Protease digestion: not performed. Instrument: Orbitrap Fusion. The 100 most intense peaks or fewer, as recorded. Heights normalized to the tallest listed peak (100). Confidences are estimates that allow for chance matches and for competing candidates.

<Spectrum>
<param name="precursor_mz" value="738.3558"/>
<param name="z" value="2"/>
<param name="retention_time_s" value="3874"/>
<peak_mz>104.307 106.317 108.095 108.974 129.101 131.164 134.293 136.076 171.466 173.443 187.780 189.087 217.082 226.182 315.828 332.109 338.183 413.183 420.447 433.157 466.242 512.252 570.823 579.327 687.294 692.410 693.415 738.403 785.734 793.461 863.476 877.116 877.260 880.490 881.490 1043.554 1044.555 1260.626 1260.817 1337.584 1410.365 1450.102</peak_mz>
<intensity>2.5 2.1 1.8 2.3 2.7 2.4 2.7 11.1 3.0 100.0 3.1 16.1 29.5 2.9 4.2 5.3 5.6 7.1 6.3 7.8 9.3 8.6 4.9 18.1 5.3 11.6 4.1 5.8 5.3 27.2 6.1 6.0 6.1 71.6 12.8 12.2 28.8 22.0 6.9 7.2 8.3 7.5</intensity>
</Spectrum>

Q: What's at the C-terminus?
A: Tyrosine, i.e. Y.

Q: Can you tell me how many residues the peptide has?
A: Number of residues: 12.

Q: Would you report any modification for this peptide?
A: No modification to report.

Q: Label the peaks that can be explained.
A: 338.183 y2 | 466.242 y3 | 579.327 y4 | 692.410 y5 | 793.461 y6 | 880.490 y7 | 1043.554 y8 | 217.082 b2 | 332.109 b3 | 433.157 b4 | 189.087 a2 | 136.076 immonium Y | 693.415 y5 13C | 881.490 y7 13C

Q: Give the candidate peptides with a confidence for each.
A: SEDTYSTLLQRY
Match probability: 0.99

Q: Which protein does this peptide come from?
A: Protein FAM193A (FAM193A, P78312), residues 107 to 118.